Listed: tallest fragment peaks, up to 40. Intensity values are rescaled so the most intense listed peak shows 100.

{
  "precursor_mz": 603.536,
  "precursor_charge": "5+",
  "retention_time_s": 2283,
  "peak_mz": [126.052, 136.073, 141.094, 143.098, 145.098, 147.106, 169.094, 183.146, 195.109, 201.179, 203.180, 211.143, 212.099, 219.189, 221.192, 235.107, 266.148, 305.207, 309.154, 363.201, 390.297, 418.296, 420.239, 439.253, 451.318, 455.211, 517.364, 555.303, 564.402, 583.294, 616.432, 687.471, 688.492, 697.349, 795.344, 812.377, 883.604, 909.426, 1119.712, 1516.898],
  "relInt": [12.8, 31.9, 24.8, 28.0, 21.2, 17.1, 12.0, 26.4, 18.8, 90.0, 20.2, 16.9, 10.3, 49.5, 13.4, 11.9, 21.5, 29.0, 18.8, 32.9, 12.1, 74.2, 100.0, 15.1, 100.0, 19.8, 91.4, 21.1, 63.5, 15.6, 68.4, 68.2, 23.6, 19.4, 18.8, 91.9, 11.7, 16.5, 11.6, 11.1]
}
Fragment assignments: y1 +K[iTRAQ8plex] 451.32, y2 +K[iTRAQ8plex] 883.60, y7 1516.90, b1 +[iTRAQ8plex]-D 420.24, b2 +Y 583.29, b3 +N 697.35, b4 +D 812.38, b5 +P 909.43, b4-NH3 795.34, a2 555.30, int(PPA) 266.15, int(PPPA) 363.20, int(PLID) 439.25
Proposed sequence: [iTRAQ8plex]-DYNDPPPAPLIDFEELK[iTRAQ8plex]K[iTRAQ8plex]
Probability correct: 90%
Other possibilities: none found
Modifications: an iTRAQ 8-plex tag on the N-terminus, an iTRAQ 8-plex tag on K17 and an iTRAQ 8-plex tag on K18; Share of listed intensity explained: 35%; Order not fixed by the main ion series: P6-I11, D12-L16

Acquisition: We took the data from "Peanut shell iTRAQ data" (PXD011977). Sampled organism(s): Arachis hypogaea. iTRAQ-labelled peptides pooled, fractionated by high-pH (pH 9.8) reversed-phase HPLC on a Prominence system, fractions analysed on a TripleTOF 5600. The sample: run type: fraction series; material: shell; extract: high-pH reversed-phase peptide fraction; itraq channels: mixed treatment conditions. Enzyme used for proteolysis: trypsin. Spectrometer: TripleTOF 5600.